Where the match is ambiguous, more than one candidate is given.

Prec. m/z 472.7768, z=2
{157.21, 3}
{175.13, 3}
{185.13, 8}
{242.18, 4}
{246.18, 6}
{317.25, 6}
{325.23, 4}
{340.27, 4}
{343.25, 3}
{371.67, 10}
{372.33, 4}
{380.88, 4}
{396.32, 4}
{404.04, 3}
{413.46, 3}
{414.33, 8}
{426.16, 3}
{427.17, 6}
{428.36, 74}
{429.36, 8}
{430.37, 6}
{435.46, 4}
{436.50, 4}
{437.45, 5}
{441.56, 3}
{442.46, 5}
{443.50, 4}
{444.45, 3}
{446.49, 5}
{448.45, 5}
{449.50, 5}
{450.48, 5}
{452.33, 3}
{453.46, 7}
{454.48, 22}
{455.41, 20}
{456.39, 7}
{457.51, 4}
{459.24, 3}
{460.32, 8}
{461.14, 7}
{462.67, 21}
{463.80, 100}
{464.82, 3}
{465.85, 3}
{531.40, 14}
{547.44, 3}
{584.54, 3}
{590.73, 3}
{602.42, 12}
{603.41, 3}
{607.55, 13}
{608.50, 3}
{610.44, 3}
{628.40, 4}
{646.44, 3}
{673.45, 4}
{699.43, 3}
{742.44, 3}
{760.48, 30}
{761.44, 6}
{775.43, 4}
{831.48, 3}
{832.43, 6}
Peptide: IASAATLAAR (confidence 0.99)
Mods: none; Chemical formula: C40H73N13O13; Monoisotopic mass: 943.5451 Da; Share of listed intensity explained: 44%; Backbone bonds with an ion: 9 of 9; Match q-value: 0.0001
Matched peaks:
y(1) 175.13
y(2) 246.18
y(3) 317.25
y(4) 430.37
y(5) 531.40
y(6) 602.42
y(7) 673.45
y(8) 760.48
y(9) 831.48
b(2) 185.13
b(4) 343.25
b(5) 414.33
b(7) 628.40
b(8) 699.43
y(8)-H2O 2+ 371.67
b(4)-H2O 325.23
b(5)-H2O 396.32
b(7)-H2O 610.44
precursor-H2O 2+ 463.80
y(6) isotope 603.41
y(8) isotope 761.44

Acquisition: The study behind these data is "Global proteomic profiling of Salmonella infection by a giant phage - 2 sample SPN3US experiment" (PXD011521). enzyme=trypsin. Measured on LTQ Orbitrap Velos. Fragments were measured at unit resolution, so match them within 0.5 m/z.